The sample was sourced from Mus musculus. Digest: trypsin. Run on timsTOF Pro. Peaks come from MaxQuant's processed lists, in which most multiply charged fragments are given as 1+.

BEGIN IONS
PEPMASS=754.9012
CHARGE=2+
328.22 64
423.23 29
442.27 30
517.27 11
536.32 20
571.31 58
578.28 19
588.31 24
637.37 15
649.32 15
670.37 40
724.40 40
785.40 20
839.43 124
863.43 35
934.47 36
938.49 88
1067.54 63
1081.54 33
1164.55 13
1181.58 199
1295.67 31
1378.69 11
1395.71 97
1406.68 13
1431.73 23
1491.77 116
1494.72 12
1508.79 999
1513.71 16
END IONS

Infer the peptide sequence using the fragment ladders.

Precursor: m/z 754.9012; charge: 2+; neutral mass: 1507.788 Da.

y ladder (C-terminus first), start = water + proton (19.018):
y? 423.23: +404.21 = unidentified residues
y? 536.32: +113.09 = L/I
y? 637.37: +101.05 = T
y? 724.40: +87.03 = S
y? 839.43: +115.03 = D
y? 938.49: +99.06 = V
y? 1067.54: +129.05 = E
y? 1181.58: +114.04 = N
y? 1395.71: +214.13 = a gap that may be L/I + T (this step gives no order)
The last y ion falls 113.09 short of MH+, which corresponds to L/I

b series, reading in from the N-terminus, initial value a proton (1.007):
b? 328.22: +327.21 = unidentified residues
b? 442.27: +114.05 = N
b? 571.31: +129.04 = E
b? 670.37: +99.06 = V
b? 785.40: +115.03 = D

Together the steps give L[gap 214.13]NEVDSTL[gap 404.21], with each open stretch written as its mass. Leu and Ile weigh the same, so both are written L.

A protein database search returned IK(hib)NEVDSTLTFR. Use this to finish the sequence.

214.13 = K(hib) (calculated 214.132)
404.21 = TFR (calculated 404.217)
Total: 1507.788 Da calculated, 1507.788 Da from the precursor.

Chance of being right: 90%
Annotated peaks:
328.22	b2
423.23	y3
442.27	b3
536.32	y4
571.31	b4
637.37	y5
670.37	b5
724.40	y6
785.40	b6
839.43	y7
938.49	y8
1067.54	y9
1164.55	y10-NH3
1181.58	y10
1378.69	y11-NH3
1395.71	y11
1508.79	parent